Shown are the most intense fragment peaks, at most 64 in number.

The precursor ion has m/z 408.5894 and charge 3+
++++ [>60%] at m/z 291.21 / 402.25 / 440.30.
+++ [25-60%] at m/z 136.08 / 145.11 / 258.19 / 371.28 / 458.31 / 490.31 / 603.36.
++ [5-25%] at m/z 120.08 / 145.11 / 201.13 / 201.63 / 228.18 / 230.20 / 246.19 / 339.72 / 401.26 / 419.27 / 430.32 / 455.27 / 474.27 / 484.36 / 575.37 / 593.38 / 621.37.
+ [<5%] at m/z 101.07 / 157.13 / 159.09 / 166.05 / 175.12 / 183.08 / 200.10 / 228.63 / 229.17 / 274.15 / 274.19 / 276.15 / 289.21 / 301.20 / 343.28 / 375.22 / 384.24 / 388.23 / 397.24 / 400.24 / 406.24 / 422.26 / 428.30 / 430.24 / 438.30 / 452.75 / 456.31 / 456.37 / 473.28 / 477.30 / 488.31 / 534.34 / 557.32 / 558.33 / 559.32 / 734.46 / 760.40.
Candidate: (itraq4)-LLSYLAQK(itraq4) [99%]
PTMs: an iTRAQ 4-plex tag on the N-terminus and an iTRAQ 4-plex tag on K8 | Molecular formula: C52[13C]6H98N12[15N]2O14 | Monoisotopic mass: 1222.7529 Da | Cleavages seen: 7 of 7 | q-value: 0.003 | Taxon: Mus musculus | Measured neutral mass: 1222.746 Da | Residues the ladder does not order: none
Fragment matches: 101.07 -> Imm-Q, 136.08 -> Imm-Y, 145.11 -> whole tag, 200.10 -> internal-AQ, 201.63 -> y2-NH3 2+, 230.20 -> a1, 258.19 -> b1, 274.19 -> y1-NH3, 291.21 -> y1, 343.28 -> a2, 371.28 -> b2, 375.22 -> y5-NH3 2+, 401.26 -> y2-H2O, 402.25 -> y2-NH3, 419.27 -> y2, 430.32 -> a3, 440.30 -> b3-H2O, 458.31 -> b3, 473.28 -> y3-NH3, 490.31 -> y3, 593.38 -> a4, 603.36 -> b4-H2O, 621.37 -> b4, 734.46 -> b5

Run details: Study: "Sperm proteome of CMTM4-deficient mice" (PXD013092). organism=Mus musculus. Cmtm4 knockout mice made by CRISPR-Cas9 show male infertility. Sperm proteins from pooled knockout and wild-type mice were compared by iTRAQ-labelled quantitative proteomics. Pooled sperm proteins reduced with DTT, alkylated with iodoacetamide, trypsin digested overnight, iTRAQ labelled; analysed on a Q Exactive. Experimental condition: material: sperm; itraq mix: Cmtm4 knockout and wild type. Proteins were digested with trypsin. The experiment used Q Exactive as its mass spectrometer.